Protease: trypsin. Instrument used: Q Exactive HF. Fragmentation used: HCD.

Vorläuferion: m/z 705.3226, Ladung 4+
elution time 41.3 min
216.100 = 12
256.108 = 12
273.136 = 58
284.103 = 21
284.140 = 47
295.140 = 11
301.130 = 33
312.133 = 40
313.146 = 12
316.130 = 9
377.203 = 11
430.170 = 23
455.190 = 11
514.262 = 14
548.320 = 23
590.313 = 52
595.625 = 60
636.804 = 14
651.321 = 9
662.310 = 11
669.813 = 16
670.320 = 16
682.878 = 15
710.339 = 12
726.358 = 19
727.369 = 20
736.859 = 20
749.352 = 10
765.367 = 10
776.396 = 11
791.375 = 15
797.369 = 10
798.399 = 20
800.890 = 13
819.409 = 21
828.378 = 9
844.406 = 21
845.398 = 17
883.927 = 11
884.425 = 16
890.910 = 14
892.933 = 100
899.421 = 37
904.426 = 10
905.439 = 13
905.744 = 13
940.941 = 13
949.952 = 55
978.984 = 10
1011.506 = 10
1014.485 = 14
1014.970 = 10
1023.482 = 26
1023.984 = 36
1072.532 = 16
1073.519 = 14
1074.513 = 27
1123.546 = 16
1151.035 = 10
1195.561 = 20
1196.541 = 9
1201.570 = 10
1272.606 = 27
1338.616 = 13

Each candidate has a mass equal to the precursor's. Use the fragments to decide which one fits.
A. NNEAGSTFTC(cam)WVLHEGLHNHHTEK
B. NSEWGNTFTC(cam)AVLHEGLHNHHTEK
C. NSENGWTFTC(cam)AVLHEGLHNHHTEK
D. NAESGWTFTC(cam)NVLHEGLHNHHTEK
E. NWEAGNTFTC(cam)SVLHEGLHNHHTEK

The answer is E. Ion matches (b and y): 13 for A, 9 for B, 9 for C, 9 for D and 15 for E.

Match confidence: firm, 99%
Ion assignments: 273.136 a2; 284.103 b2-NH3; 301.130 b2; 377.203 y3; 430.170 b3; 514.262 y4; 651.321 y5; 669.813 y11^2+; 670.320 y11^2+ isotope; 726.358 y12^2+; 765.367 y6; 819.409 y14^2+; 890.910 y15-NH3^2+; 899.421 y15^2+; 940.941 y16-H2O^2+; 949.952 y16^2+; 1014.485 y17-H2O^2+; 1014.970 y17-NH3^2+; 1023.482 y17^2+; 1023.984 y17^2+ isotope; 1072.532 y9; 1151.035 y20-NH3^2+; 1201.570 y10; 1338.616 y11